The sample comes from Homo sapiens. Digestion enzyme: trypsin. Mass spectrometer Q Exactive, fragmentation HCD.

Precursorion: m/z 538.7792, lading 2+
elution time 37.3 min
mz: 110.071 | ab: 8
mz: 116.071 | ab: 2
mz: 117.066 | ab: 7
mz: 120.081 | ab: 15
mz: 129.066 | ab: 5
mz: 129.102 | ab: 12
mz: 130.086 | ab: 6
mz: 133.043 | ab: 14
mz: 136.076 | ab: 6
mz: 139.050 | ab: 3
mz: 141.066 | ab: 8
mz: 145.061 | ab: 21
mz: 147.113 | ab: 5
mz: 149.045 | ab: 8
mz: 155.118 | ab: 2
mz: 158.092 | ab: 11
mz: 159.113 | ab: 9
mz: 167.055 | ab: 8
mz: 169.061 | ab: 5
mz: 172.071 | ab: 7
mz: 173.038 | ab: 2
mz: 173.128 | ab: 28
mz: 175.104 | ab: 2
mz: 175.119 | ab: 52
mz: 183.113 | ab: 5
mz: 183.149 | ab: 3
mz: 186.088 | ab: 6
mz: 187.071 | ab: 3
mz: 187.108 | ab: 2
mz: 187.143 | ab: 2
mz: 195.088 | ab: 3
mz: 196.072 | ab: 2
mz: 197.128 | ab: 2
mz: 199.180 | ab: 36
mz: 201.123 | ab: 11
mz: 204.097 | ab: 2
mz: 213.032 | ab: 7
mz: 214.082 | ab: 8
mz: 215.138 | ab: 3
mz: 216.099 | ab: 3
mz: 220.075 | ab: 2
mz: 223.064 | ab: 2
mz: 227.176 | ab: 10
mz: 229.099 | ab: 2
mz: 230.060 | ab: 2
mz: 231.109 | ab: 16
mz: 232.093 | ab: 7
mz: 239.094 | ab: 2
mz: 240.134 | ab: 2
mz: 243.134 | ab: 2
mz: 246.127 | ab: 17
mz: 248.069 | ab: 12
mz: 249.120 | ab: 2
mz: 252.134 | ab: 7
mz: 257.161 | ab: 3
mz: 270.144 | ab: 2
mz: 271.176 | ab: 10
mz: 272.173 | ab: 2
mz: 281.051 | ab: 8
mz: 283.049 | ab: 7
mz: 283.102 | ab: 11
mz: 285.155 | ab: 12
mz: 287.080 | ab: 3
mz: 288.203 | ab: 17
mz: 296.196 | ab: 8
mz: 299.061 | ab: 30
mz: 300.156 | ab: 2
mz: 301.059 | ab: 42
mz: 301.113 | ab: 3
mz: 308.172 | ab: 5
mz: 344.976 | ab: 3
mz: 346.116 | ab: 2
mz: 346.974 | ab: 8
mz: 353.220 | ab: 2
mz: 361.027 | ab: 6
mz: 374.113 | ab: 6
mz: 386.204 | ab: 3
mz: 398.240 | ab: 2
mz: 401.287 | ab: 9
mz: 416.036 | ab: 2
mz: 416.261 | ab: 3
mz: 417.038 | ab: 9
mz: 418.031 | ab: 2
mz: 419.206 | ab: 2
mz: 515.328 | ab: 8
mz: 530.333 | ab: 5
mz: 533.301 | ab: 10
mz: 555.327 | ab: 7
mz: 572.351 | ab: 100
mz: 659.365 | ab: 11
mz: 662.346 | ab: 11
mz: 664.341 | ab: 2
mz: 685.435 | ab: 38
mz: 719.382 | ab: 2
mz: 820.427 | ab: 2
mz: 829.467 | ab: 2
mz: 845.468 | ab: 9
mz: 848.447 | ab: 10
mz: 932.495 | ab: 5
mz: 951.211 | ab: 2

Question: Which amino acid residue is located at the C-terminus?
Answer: The residue is arginine (R).

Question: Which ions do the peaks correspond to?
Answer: {"175.119": "y1", "288.203": "y2", "401.287": "y3", "515.328": "y4", "572.351": "y5", "685.435": "y6", "845.468": "y7", "932.495": "y8", "145.061": "b2", "232.093": "b3", "158.092": "y1-NH3", "271.176": "y2-NH3", "555.327": "y5-NH3", "214.082": "b3-H2O", "374.113": "b4-H2O", "117.066": "a2", "204.097": "a3", "285.155": "internal IGN", "398.240": "internal IGNL", "133.043": "imm. C(cam)"}

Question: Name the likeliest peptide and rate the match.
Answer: {"SGSC[Carbamidomethyl]IGNLIR": 0.99}

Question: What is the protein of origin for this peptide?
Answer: DNA replication ATP-dependent helicase/nuclease DNA2 (DNA2, P51530), residues 475 to 484.